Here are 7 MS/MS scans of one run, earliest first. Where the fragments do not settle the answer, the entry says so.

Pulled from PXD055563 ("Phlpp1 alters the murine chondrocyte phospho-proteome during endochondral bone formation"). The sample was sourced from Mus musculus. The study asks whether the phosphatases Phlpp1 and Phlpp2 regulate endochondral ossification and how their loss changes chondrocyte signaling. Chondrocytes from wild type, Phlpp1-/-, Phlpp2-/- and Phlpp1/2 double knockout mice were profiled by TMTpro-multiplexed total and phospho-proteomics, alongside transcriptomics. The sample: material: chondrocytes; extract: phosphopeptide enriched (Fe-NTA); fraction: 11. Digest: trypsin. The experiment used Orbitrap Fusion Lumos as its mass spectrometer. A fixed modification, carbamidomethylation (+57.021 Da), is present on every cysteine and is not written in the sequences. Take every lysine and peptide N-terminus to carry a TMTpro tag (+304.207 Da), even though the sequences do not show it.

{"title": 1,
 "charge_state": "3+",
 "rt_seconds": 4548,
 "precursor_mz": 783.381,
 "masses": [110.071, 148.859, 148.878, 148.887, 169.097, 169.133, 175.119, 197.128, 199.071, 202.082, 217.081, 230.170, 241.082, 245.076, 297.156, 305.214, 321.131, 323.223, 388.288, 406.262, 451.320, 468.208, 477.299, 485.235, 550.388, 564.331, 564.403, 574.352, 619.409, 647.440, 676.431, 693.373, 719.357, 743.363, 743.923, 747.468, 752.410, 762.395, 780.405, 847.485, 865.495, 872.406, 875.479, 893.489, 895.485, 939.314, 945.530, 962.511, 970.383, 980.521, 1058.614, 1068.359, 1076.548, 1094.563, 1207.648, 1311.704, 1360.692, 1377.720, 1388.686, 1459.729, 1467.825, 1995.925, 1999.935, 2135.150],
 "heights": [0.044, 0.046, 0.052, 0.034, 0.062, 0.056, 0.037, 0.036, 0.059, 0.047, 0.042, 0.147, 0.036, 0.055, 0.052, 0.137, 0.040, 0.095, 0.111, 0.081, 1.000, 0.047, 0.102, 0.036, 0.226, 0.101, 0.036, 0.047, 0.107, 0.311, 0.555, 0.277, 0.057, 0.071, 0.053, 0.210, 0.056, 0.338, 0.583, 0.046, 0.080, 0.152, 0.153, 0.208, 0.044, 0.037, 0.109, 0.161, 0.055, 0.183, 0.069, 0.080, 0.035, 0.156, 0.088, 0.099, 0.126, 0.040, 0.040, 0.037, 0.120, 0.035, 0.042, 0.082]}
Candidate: TASESISNLS(ph)EAGS(ph)VK
Probability: 99%
Not ruled out: none
Intensity explained: 64%
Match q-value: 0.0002
Precursor neutral mass: 2347.121 Da
Peak identities: 451.320 (y(1) +K), 550.388 (y(2) +V), 406.262 (b(1) +T), 477.299 (b(2) +A), 564.331 (b(3) +S), 693.373 (b(4) +E), 780.405 (b(5) +S), 893.489 (b(6) +I), 980.521 (b(7) +S), 1094.563 (b(8) +N), 1207.648 (b(9) +L), 619.409 (y(3)-H3PO4), 676.431 (y(4)-H3PO4), 747.468 (y(5)-H3PO4), 762.395 (b(5)-H2O), 875.479 (b(6)-H2O), 962.511 (b(7)-H2O), 1076.548 (b(8)-H2O), 752.410 (a(5)), 865.495 (a(6)), 199.071 (int. SE-H2O), 202.082 (int. SN), 217.081 (int. SE), 305.214 (cleaved tag)

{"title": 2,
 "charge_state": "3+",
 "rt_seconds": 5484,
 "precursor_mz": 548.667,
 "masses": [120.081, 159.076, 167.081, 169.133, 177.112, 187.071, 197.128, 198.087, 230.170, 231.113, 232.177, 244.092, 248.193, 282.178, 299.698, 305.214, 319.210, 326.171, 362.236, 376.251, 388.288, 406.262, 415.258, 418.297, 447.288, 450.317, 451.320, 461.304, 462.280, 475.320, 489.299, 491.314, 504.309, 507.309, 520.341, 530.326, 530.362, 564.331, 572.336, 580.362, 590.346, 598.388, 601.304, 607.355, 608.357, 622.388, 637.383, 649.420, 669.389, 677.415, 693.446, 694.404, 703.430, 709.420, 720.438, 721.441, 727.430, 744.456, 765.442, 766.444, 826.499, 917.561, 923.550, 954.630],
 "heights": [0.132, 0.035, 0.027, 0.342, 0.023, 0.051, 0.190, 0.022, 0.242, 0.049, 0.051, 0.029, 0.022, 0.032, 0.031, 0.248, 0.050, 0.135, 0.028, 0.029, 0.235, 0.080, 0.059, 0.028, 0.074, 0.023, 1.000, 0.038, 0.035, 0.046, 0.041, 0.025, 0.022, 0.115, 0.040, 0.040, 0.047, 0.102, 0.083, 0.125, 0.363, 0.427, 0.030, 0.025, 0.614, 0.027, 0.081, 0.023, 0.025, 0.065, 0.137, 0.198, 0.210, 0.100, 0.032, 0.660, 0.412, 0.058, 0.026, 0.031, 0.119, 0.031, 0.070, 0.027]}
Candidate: TTTLPVEFK
Probability: 99%
Not ruled out: none
Intensity explained: 72%
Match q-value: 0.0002
Precursor neutral mass: 1642.979 Da
Peak identities: 451.320 (y(1) +K), 598.388 (y(2) +F), 299.698 (y(2)++), 727.430 (y(3) +E), 826.499 (y(4) +V), 923.550 (y(5) +P), 462.280 (y(5)++), 406.262 (b(1) +T), 507.309 (b(2) +T), 608.357 (b(3) +T), 721.441 (b(4) +L), 917.561 (b(6) +PV), 709.420 (y(3)-H2O), 489.299 (b(2)-H2O), 590.346 (b(3)-H2O), 703.430 (b(4)-H2O), 580.362 (a(3)), 693.446 (a(4)), 169.133 (int. PV-CO), 197.128 (int. PV), 326.171 (int. PVE), 120.081 (Imm-F), 305.214 (cleaved tag)

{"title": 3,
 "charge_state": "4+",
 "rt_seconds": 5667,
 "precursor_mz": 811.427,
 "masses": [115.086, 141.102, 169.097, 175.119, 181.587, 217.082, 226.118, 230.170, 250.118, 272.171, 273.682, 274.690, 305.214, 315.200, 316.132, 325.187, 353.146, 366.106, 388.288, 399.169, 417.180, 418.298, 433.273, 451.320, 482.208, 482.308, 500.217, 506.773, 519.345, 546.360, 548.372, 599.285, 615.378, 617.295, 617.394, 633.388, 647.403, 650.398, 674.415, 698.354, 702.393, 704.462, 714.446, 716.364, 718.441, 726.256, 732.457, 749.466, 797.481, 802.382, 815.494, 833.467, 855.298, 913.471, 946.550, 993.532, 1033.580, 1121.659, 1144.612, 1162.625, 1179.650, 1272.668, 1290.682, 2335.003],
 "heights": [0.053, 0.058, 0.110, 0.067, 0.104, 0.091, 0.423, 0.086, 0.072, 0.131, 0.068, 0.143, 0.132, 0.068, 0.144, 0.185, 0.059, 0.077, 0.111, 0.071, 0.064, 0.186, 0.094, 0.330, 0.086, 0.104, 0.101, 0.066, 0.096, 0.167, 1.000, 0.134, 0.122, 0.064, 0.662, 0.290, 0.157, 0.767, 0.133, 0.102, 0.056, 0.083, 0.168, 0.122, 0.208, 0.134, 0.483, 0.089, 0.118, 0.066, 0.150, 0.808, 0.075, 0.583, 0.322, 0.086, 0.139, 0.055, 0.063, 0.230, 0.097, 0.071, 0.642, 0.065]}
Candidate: LTQADISEQPAM(ox)TTVVPQVPTS(ph)PK
Probability: 99%
Not ruled out: none
Intensity explained: 61%
Precursor neutral mass: 3241.679 Da
Peak identities: 451.320 (y(1) +K), 548.372 (y(2) +P), 274.690 (y(2)++), 913.471 (y(5) +PTS(ph)), 506.773 (y(6)++ +V), 418.298 (b(1) +L), 519.345 (b(2) +T), 647.403 (b(3) +Q), 718.441 (b(4) +A), 833.467 (b(5) +D), 946.550 (b(6) +I), 1033.580 (b(7) +S), 1162.625 (b(8) +E), 1290.682 (b(9) +Q), 617.394 (y(3)-H3PO4), 815.494 (y(5)-H3PO4), 1144.612 (b(8)-H2O), 1272.668 (b(9)-H2O), 141.102 (int. PA-CO), 169.097 (int. PA), 217.082 (int. SE), 226.118 (int. QP), 316.132 (int. PAM(ox)), 325.187 (int. VPQ), 366.106 (int. PTS(ph)), 417.180 (int. PAM(ox)T), 617.295 (int. PAM(ox)TTV), 305.214 (cleaved tag)

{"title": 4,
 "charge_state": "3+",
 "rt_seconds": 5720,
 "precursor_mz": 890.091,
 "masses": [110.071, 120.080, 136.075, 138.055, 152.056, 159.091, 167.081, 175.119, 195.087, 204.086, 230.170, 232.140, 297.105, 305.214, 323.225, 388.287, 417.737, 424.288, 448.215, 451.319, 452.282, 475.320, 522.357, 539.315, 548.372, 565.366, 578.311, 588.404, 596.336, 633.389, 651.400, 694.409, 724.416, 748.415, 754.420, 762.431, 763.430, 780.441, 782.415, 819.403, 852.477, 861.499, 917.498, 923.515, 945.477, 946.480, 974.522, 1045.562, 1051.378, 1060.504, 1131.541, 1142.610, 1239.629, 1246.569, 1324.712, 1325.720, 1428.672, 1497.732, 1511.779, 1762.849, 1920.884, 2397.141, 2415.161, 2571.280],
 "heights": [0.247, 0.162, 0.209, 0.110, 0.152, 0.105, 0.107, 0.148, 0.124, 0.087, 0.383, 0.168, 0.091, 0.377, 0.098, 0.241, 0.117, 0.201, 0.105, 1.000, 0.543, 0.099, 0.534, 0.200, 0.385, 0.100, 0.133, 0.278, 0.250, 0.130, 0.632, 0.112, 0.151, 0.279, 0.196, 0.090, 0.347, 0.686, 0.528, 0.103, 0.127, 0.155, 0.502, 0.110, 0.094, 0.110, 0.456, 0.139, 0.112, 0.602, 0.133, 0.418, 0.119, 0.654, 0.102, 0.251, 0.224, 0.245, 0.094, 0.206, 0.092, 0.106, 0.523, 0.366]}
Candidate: FSGWYDADLS(ph)PAGHEEAK
Probability: 99%
Not ruled out: none
Intensity explained: 60%
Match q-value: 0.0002
Precursor neutral mass: 2667.251 Da
Peak identities: 451.319 (y(1) +K), 522.357 (y(2) +A), 651.400 (y(3) +E), 780.441 (y(4) +E), 917.498 (y(5) +H), 974.522 (y(6) +G), 1045.562 (y(7) +A), 1142.610 (y(8) +P), 452.282 (b(1) +F), 539.315 (b(2) +S), 596.336 (b(3) +G), 782.415 (b(4) +W), 945.477 (b(5) +Y), 1060.504 (b(6) +D), 1131.541 (b(7) +A), 1246.569 (b(8) +D), 633.389 (y(3)-H2O), 762.431 (y(4)-H2O), 1324.712 (y(10)-H3PO4), 1428.672 (b(10)-H3PO4), 424.288 (a(1)), 754.420 (a(4)), 195.087 (int. GH), 110.071 (Imm-H), 120.080 (Imm-F), 136.075 (Imm-Y), 159.091 (Imm-W), 305.214 (cleaved tag), 946.480 (b(5) isotope)

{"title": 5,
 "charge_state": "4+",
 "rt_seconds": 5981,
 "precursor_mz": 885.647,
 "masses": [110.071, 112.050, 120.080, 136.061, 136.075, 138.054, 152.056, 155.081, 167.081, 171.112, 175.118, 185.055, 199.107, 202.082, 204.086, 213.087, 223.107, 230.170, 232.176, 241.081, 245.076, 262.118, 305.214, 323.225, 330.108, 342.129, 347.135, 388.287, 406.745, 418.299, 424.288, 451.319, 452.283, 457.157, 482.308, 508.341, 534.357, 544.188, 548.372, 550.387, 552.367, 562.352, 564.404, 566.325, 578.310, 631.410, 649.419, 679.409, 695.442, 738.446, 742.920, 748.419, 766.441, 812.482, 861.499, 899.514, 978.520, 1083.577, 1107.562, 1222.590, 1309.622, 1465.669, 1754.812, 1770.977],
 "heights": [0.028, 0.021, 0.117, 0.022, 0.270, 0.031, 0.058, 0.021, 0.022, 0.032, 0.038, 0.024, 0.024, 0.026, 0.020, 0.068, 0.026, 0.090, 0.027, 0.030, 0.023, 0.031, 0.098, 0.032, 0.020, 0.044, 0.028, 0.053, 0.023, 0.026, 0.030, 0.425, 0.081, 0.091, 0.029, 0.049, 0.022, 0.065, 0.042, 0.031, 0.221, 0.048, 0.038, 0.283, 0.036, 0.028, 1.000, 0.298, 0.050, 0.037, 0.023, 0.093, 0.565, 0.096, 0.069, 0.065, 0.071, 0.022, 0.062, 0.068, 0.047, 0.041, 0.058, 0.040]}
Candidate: FNISPDEDSS(ph)SYSSNSDFNYSYPTK
Probability: 25%
Not ruled out: FNISPDEDSSS(ph)YSSNSDFNYSYPTK 20%; FNISPDEDSSSYS(ph)SNSDFNYSYPTK 15%; FNISPDEDSSSYSSNS(ph)DFNYSYPTK 15%; none of these 25%
Too few site-determining ions to place the modification firmly.
Precursor neutral mass: 3538.559 Da
Peak identities for the first candidate: 451.319 (y(1) +K), 552.367 (y(2) +T), 649.419 (y(3) +P), 812.482 (y(4) +Y), 406.745 (y(4)++), 899.514 (y(5) +S), 452.283 (b(1) +F), 566.325 (b(2) +N), 679.409 (b(3) +I), 766.441 (b(4) +S), 978.520 (b(6) +PD), 1107.562 (b(7) +E), 1222.590 (b(8) +D), 1309.622 (b(9) +S), 534.357 (y(2)-H2O), 631.410 (y(3)-H2O), 1465.669 (b(11)-H3PO4), 424.288 (a(1)), 738.446 (a(4)), 171.112 (int. PT-CO), 199.107 (int. PT), 202.082 (int. SN), 213.087 (int. PD), 245.076 (int. DE), 262.118 (int. FN), 342.129 (int. PDE), 457.157 (int. PDED), 544.188 (int. PDEDS), 120.080 (Imm-F), 136.075 (Imm-Y), 305.214 (cleaved tag)

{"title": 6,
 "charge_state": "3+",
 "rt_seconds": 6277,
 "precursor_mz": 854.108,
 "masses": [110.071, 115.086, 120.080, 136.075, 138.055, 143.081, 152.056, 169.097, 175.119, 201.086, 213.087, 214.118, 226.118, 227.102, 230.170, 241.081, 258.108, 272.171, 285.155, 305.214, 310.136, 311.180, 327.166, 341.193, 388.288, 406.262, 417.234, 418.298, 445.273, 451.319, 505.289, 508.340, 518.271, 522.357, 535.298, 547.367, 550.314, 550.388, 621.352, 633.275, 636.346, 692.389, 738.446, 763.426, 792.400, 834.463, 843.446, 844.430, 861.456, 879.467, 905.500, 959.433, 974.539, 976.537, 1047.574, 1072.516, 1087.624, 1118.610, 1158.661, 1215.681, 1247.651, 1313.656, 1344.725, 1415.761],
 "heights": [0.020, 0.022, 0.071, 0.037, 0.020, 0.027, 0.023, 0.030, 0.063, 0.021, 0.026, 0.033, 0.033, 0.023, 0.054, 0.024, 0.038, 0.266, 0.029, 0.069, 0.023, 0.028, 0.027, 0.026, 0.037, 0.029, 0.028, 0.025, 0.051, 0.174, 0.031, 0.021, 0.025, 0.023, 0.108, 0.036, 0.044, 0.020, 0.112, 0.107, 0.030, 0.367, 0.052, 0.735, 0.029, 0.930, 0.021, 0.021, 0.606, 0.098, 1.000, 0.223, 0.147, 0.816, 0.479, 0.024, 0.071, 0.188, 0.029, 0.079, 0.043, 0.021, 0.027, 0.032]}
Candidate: SSAAAAAAAAAEGALLPQTPPS(ph)PR
Probability: 99%
Not ruled out: none
Intensity explained: 86%
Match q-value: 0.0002
Precursor neutral mass: 2559.302 Da
Peak identities: 175.119 (y(1) +R), 272.171 (y(2) +P), 633.275 (y(5) +PPS(ph)), 959.433 (y(8) +PQT), 1072.516 (y(9) +L), 1313.656 (y(12) +GAL), 550.314 (b(3) +SSA), 621.352 (b(4) +A), 692.389 (b(5) +A), 763.426 (b(6) +A), 834.463 (b(7) +A), 905.500 (b(8) +A), 976.537 (b(9) +A), 1047.574 (b(10) +A), 1118.610 (b(11) +A), 1247.651 (b(12) +E), 341.193 (y(3)-H3PO4), 535.298 (y(5)-H3PO4), 636.346 (y(6)-H3PO4), 861.456 (y(8)-H3PO4), 974.539 (y(9)-H3PO4), 1087.624 (y(10)-H3PO4), 1158.661 (y(11)-H3PO4), 1215.681 (y(12)-H3PO4), 1344.725 (y(13)-H3PO4), 1415.761 (y(14)-H3PO4), 115.086 (int. AA-CO), 143.081 (int. AA), 201.086 (int. AE), 214.118 (int. AAA), 226.118 (int. PQ), 258.108 (int. AEG), 285.155 (int. AAAA), 327.166 (int. PQT), 305.214 (cleaved tag)

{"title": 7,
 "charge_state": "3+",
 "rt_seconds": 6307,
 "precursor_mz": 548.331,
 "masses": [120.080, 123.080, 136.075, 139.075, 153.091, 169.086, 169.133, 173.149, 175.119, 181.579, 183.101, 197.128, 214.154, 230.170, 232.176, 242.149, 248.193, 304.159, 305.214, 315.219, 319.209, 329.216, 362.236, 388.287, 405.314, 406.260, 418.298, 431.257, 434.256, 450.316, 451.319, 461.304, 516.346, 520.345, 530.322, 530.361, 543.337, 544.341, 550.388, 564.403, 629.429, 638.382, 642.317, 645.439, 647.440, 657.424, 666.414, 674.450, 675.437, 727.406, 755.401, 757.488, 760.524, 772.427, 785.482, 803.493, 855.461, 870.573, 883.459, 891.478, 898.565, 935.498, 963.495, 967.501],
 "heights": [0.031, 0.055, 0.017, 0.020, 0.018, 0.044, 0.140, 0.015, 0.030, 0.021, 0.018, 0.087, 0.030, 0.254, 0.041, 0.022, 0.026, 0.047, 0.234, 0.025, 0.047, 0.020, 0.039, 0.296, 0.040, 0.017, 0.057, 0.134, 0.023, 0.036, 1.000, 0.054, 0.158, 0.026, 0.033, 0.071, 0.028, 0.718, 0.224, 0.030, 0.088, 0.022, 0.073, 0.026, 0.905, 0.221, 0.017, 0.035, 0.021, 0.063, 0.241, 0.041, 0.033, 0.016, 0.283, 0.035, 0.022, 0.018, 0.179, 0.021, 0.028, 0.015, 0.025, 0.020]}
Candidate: GS(ph)LLQIPVK
Probability: 99%
Not ruled out: none
Intensity explained: 71%
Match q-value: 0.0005
Precursor neutral mass: 1641.971 Da
Peak identities: 451.319 (y(1) +K), 550.388 (y(2) +V), 647.440 (y(3) +P), 760.524 (y(4) +I), 362.236 (b(1) +G), 642.317 (b(3) +S(ph)L), 755.401 (b(4) +L), 883.459 (b(5) +Q), 629.429 (y(3)-H2O), 431.257 (b(2)-H3PO4), 544.341 (b(3)-H3PO4), 657.424 (b(4)-H3PO4), 785.482 (b(5)-H3PO4), 898.565 (b(6)-H3PO4), 727.406 (a(4)), 855.461 (a(5)), 169.133 (int. PV-CO), 197.128 (int. PV), 214.154 (int. LQ-CO), 242.149 (int. LQ), 305.214 (cleaved tag)